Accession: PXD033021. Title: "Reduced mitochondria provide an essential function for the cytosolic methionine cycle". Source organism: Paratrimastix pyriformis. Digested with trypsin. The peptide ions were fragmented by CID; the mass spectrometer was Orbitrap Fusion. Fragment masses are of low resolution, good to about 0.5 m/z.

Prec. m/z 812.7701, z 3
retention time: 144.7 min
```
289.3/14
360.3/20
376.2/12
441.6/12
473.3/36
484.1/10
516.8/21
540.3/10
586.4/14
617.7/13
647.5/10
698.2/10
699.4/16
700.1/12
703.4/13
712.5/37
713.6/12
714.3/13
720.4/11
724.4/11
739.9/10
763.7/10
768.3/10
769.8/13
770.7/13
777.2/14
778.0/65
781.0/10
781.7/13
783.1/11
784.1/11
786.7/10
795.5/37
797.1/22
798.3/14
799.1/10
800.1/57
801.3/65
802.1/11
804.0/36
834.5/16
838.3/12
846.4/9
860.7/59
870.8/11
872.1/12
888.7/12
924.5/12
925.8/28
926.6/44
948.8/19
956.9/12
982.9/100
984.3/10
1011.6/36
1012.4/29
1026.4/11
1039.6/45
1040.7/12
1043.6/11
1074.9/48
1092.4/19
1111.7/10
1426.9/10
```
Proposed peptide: [+229.1629]-GPGAGEALEPDEAAATALLLAGGR, good
Mods: a TMT 6/10/11-plex tag on the N-terminus
Error: +1.1 ppm
Intensity explained: 38%
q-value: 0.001
Protein's organism: Paratrimastix pyriformis
Peaks accounted for:
289.3  y_3
360.3  y_4
473.3  y_5
586.4  y_6
698.2  b_6
699.4  y_7
703.4  b_13-H2O++
712.5  b_13++
770.7  y_8
778.0  y_16++
860.7  b_17-H2O++
982.9  b_19++
1011.6  b_9
1012.4  b_9 13C
1074.9  b_21++